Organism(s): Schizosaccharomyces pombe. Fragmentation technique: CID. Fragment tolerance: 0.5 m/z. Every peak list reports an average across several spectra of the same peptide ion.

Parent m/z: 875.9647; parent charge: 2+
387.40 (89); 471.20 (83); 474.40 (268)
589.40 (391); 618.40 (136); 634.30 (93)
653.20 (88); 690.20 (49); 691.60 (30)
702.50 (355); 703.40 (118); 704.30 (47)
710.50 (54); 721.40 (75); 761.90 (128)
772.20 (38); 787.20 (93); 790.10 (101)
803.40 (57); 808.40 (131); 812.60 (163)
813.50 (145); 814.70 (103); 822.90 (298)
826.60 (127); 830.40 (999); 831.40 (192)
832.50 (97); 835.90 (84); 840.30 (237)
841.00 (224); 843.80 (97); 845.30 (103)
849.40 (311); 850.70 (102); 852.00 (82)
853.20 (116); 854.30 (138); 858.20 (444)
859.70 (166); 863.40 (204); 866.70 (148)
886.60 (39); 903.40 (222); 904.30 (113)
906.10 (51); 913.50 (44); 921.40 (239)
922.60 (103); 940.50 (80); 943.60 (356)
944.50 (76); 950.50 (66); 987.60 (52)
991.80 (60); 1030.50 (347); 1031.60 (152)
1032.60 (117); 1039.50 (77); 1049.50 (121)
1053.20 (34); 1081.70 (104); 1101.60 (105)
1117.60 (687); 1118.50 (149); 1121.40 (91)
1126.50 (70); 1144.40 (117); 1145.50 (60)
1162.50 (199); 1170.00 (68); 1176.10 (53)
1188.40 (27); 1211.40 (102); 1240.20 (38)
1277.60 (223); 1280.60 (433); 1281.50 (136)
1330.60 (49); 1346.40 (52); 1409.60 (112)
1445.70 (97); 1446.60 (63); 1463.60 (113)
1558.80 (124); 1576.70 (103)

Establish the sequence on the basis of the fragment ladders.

Charge 2+ and m/z 875.9647 put the neutral mass of the precursor at 1749.915 Da.

y series read C-terminus first; origin at water plus a proton (19.018):
y? 387.40: +368.38 = an unresolved gap
y? 474.40: +87.00 = S
y? 589.40: +115.00 = D
y? 702.50: +113.10 = L/I
y? 830.40: +127.90 = K/Q
y? 943.60: +113.20 = L/I
y? 1030.50: +86.90 = S
y? 1117.60: +87.10 = S
y? 1280.60: +163.00 = Y
y? 1409.60: +129.00 = E
Between the last y ion and the whole peptide (MH+): 341.32 = an unresolved gap

Start at 1.007 (a proton) and follow the b series from the N-terminus:
b? 471.20: +470.19 = an unresolved gap
b? 634.30: +163.10 = Y
b? 721.40: +87.10 = S
b? 808.40: +87.00 = S
b? 921.40: +113.00 = L/I
b? 1049.50: +128.10 = K/Q
b? 1162.50: +113.00 = L/I
b? 1277.60: +115.10 = D
b? 1463.60: +186.00 = tentatively W, or A + D, or E + G, or S + V, order unknown
b? 1576.70: +113.10 = L/I
MH+ minus water minus the last b ion: 156.21 = R

Given the precursor mass, the b ion at 1463.60 and the y ion at 387.40 break bonds that are 99.07 apart: V

That gives <gap 341.32>EYSSL(K/Q)LDSVLR; these steps do not settle the rest. Read L as L or I.

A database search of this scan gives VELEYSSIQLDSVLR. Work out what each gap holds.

- VEL: calculated 341.195, observed 341.32
The peptide's calculated mass is 1749.915 Da.

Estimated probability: 99%
Fragment matches:
ion	m/z
y3	387.40
b4	471.20
y4	474.40
y5	589.40
b5	634.30
y6	702.50
b6	721.40
y13++	761.90
b7	808.40
y14++	826.60
y7	830.40
y7 iso1	831.40
b8-H2O	903.40
b8-H2O iso1	904.30
b8	921.40
b8 iso1	922.60
y8	943.60
y8 iso1	944.50
y9	1030.50
y9 iso1	1031.60
b9	1049.50
y10	1117.60
y10 iso1	1118.50
b10	1162.50
b11	1277.60
y11	1280.60
y11 iso1	1281.50
y12	1409.60
b13-H2O	1445.70
b13	1463.60
b14-H2O	1558.80
b14	1576.70